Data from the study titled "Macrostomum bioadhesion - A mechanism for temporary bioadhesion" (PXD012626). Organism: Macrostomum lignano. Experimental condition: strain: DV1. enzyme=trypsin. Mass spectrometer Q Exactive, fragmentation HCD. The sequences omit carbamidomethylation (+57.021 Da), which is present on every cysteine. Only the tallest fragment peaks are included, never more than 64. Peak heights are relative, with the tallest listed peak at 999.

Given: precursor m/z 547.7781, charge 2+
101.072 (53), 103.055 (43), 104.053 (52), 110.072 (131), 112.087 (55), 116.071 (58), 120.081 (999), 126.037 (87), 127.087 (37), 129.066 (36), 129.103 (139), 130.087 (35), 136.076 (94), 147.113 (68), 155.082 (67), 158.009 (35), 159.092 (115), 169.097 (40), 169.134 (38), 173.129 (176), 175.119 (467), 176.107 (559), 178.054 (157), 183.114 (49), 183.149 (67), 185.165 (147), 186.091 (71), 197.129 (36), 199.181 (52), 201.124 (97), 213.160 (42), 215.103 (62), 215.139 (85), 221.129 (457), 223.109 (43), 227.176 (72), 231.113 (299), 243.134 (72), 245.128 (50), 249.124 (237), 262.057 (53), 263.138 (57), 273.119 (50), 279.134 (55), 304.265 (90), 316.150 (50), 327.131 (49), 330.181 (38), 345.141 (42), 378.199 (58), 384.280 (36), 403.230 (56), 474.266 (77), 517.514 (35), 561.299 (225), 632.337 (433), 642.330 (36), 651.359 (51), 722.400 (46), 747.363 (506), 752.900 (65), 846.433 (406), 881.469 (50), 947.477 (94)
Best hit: FTVDASALDR, 0.99
Molecular formula: C47H75N13O17 | Theoretical neutral mass: 1093.5404 Da | Matched intensity: 60% | Backbone bonds with an ion: 8 of 9 | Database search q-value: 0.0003 | Residues the ladder does not order: L8-D9
Peak identities:
R-17 immonium	112.087
F immonium	120.081
internal TV-28	173.129
y1	175.119
internal TV-18	183.114
internal TV	201.124
internal VD	215.103
a2	221.129
b2-18	231.113
b2	249.124
y2-17	273.119
internal TVD	316.150
b3-18	330.181
internal DASA	345.141
y3	403.230
y4	474.266
y5	561.299
y6	632.337
y7	747.363
y8	846.433
y9	947.477